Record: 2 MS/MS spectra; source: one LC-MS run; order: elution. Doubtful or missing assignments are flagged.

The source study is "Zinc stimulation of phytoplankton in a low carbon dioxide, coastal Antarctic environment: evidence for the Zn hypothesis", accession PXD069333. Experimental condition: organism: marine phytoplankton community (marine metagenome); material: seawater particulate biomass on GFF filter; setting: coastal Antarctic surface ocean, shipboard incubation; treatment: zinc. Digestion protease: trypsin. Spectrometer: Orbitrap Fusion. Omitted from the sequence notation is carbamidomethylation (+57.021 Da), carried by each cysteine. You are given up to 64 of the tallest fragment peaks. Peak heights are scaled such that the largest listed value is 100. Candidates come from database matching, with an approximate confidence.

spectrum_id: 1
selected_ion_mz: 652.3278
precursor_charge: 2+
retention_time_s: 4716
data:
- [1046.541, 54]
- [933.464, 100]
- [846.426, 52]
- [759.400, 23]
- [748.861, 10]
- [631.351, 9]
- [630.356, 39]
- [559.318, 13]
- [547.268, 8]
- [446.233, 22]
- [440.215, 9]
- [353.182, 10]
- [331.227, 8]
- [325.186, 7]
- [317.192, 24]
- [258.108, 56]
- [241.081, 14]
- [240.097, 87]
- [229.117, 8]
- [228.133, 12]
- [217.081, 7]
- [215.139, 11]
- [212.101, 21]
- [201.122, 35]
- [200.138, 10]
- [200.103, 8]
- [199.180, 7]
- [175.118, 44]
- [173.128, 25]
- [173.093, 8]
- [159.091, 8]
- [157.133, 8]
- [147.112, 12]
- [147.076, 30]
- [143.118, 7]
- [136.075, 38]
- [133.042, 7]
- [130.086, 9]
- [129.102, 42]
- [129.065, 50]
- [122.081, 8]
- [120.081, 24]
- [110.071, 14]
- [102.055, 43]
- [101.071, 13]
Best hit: EQLSSEAIE[+14.0157]AGR (20%); EQLSSEALE[+14.0157]AGR (20%); EQLSSEAIEAGR[+14.0157] (10%); something else (50%)
Peaks accounted for, taking the likeliest candidate:
175.12  y1+
446.23  y4+
559.32  y5+
630.36  y6+
759.40  y7+
846.43  y8+
933.46  y9+
1046.54  y10+
258.11  b2+
240.10  b2-H2O+
241.08  b2-NH3+
353.18  b3-H2O+
440.22  b4-H2O+
102.06  a1+
129.07  int. AG
173.13  int. LS-CO
201.12  int. LS
217.08  int. SE
101.07  imm Q

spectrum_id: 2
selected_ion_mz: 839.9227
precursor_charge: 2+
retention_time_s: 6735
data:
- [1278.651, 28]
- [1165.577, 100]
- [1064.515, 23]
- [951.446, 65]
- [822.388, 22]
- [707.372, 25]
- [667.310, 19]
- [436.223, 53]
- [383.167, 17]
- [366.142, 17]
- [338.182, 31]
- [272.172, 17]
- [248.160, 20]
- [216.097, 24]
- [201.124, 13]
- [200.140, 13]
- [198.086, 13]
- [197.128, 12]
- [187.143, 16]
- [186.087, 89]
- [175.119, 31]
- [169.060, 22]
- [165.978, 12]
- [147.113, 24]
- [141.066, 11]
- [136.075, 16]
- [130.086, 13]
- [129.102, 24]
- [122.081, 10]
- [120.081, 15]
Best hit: no peptide assigned